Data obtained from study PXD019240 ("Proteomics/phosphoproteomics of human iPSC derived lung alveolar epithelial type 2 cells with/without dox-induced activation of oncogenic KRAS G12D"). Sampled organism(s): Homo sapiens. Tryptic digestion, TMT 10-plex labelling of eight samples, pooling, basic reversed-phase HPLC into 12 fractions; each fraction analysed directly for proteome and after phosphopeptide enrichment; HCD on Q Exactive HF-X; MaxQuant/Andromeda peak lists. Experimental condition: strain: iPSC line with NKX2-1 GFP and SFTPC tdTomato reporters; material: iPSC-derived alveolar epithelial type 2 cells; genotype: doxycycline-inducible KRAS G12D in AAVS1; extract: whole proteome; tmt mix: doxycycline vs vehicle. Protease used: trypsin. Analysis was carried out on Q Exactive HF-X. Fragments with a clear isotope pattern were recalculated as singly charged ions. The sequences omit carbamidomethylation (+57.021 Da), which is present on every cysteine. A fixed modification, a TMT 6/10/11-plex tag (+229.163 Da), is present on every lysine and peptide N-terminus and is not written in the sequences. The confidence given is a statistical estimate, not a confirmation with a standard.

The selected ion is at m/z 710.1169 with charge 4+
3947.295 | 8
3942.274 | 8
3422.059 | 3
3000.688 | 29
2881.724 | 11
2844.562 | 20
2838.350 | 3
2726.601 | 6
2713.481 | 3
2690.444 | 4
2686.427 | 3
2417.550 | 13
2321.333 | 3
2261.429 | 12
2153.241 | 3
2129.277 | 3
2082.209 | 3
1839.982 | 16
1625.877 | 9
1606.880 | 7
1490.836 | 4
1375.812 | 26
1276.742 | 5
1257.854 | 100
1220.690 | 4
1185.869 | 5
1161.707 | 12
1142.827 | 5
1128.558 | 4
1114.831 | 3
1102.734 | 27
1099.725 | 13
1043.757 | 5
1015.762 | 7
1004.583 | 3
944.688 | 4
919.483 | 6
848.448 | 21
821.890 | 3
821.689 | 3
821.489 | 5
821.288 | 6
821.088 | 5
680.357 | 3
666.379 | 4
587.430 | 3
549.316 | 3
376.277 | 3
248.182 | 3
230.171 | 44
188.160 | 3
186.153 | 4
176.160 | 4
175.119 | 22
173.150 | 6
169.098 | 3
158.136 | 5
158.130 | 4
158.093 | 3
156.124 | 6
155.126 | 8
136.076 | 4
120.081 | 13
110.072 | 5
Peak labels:
- 230.171: intact tag
- 175.119: y1
- 110.072: H immonium
- 1128.558: b8
- 666.379: b4
- 158.093: y1-NH3
Match: HGLEVSEM(ox)AVSELPGNPNAVWTVR
ID confidence: low, 60%
Other candidates: other (low, 40%)